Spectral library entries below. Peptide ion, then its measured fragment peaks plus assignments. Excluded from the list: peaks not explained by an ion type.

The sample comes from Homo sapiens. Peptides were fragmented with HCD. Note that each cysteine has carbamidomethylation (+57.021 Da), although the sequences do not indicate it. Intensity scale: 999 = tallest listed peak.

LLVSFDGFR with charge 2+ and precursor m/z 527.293
120.082 165 immonium F
173.057 48 internal DG
175.120 139 y1
187.109 93 internal VS
199.182 866 a2
227.177 564 b2
379.212 519 y3
494.239 83 y4
641.310 173 y5
728.343 771 y6
809.403 40 y7-H2O
827.411 999 y7
940.497 114 y8
Confidence: very high, 99%